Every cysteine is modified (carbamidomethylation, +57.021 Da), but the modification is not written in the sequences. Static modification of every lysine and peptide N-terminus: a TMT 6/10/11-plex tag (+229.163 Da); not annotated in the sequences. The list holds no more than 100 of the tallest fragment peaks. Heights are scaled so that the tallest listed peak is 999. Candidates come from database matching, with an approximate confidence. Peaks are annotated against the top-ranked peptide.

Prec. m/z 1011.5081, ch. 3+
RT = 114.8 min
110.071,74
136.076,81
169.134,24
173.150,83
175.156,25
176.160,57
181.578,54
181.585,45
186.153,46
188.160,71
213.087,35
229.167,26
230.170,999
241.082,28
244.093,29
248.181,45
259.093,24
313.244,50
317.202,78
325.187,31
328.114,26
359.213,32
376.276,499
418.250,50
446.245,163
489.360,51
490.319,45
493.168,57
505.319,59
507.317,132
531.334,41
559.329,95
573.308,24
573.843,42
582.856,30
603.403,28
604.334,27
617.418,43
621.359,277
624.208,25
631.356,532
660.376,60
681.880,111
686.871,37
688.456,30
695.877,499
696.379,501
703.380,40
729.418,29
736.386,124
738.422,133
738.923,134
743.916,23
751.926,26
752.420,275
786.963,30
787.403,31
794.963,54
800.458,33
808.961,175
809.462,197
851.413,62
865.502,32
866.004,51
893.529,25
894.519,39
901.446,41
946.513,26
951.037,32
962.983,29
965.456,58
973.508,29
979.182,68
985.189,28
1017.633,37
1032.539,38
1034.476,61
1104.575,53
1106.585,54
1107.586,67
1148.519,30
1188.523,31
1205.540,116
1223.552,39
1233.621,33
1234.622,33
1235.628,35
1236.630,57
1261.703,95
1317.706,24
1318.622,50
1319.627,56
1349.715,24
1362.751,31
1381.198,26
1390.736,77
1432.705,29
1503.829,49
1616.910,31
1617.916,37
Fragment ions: 376.28 [y1]; 507.32 [y2]; 621.36 [y3]; 736.39 [y4]; 851.41 [y5]; 965.46 [y6]; 317.20 [b1]; 446.25 [b2]; 559.33 [b3]; 660.38 [b4]; 1017.63 [b5]; 573.84 [b6^2]; 1261.70 [b7]; 631.36 [b7^2]; 1390.74 [b8]; 695.88 [b8^2]; 1503.83 [b9]; 752.42 [b9^2]; 1616.91 [b10]; 808.96 [b10^2]; 865.50 [b11^2]; 951.04 [b13^2]; 604.33 [y3-NH3]; 1034.48 [y7-H3PO4]; 1148.52 [y8-H3PO4]; 1205.54 [y9-H3PO4]; 1318.62 [y10-H3PO4]; 686.87 [b8-H2O^2]; 418.25 [a2]; 531.33 [a3]; 1362.75 [a8]; 703.38 [internal TKED]; 230.17 [tag ion]; 696.38 [b8^2+i]; 809.46 [b10^2+i]; 866.00 [b11^2+i]; 1319.63 [y10-H3PO4+i]; 1617.92 [b10+i]
Suggested sequence: SELTKEDEILLGNS(+79.97)NDDNMK [99%]
Modified residues: phosphorylation on S14 | Elemental formula: C116[13C]12H214N28[15N]3O48PS | Share of listed intensity explained: 68% | Source protein: Uncharacterized protein (PF3D7_0706500, C0H4L6) | Position in protein: 128-147 | Species: Plasmodium falciparum | Precursor neutral mass: 3031.502 Da

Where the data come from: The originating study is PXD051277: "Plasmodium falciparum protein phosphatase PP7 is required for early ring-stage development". The biological material was derived from Plasmodium falciparum 3D7. Sample conditions: strain: 3D7 DiCre PP7-HA:loxP; material: schizonts (saponin-lysed parasite pellet); medium: RPMI 1640 with Albumax II in human erythrocytes; extract: SMOAC phosphopeptide enrichment, basic reversed-phase fractionation; tmt channels: vehicle (DMSO) vs rapamycin-induced PP7 disruption, 5 each; fraction: fraction 4. Digestion protease: trypsin. Fragmentation was carried out by HCD, with Orbitrap Eclipse as the instrument.